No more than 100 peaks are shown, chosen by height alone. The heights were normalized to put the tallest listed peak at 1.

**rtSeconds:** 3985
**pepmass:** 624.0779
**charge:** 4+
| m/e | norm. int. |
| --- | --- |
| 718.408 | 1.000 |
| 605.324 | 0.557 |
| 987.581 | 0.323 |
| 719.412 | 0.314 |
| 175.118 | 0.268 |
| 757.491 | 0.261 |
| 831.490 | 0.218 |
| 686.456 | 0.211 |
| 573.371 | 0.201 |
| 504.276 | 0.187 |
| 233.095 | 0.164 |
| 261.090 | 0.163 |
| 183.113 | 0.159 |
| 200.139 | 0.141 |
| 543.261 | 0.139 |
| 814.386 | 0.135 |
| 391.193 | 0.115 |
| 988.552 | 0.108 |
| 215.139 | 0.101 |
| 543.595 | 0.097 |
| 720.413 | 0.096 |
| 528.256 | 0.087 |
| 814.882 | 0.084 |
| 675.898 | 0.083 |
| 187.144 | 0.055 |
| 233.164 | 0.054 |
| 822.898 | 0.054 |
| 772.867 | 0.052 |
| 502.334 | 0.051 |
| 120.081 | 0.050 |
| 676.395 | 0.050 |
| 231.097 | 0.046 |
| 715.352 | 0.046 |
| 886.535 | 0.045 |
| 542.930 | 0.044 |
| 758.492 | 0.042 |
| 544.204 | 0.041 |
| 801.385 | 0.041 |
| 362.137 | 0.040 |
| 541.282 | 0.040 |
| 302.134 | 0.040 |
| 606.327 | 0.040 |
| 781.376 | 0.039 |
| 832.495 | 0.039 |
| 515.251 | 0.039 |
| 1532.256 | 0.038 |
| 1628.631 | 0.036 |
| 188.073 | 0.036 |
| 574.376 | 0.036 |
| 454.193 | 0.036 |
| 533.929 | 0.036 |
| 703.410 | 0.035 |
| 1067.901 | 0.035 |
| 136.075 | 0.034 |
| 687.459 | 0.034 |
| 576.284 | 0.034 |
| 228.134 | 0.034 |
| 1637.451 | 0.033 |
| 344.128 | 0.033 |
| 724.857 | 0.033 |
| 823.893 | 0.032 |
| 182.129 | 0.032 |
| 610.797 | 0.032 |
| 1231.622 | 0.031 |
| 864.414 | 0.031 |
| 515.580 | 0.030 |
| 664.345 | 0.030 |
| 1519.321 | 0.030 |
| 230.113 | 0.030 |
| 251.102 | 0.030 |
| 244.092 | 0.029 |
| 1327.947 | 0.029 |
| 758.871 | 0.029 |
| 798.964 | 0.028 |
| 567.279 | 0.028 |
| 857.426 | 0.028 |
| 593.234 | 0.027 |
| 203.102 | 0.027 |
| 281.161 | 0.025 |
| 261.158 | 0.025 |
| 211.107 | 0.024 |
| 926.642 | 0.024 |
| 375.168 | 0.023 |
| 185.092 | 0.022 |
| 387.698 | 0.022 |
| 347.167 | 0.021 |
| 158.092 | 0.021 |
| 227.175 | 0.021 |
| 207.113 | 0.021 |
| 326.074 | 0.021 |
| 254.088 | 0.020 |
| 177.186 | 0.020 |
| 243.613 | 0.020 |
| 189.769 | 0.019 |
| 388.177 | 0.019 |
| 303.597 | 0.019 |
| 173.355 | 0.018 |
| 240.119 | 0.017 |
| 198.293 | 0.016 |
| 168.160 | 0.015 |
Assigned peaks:
  120.081 imm F
  158.092 y1-NH3
  175.118 y1
  187.144 internal TI-CO
  200.139 a2
  211.107 b2-NH3
  215.139 internal TI
  227.175 internal II
  228.134 b2
  244.092 internal ADG
  281.161 b3-H2O
  387.698 b8-H2O 2+
  391.193 y3
  454.193 b5-NH3
  504.276 y4
  541.282 b11-H2O 2+
  567.279 b6-NH3
  605.324 y5
  606.327 y5 iso1
  715.352 b14-H2O 2+
  718.408 y6
  719.412 y6 iso1
  720.413 y6 iso2
  772.867 b15-NH3 2+
  781.376 b15 2+
  822.898 b16-H2O 2+
  831.490 y7
  832.495 y7 iso1
Proposed peptide: QVADGIAHVHASFNNTIITITDR 0.90
Formula: C108H173N33O35
Precursor error: +2.1 ppm
Intensity explained: 48%
From protein: Small ribosomal subunit protein uS11 (rpsK, A0A2K8UDH7)
Species: Candidatus Thiodictyon
Stretches of unproven order: Q1-V2, A3-N15, T21-D22

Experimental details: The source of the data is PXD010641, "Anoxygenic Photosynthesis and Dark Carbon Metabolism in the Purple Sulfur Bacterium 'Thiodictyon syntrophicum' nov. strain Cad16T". In terms of species, the sample is from Candidatus Thiodictyon syntrophicum str. Cad16. Proteins were subjected to digestion with trypsin. Tandem mass spectra were obtained on Q Exactive by means of HCD fragmentation.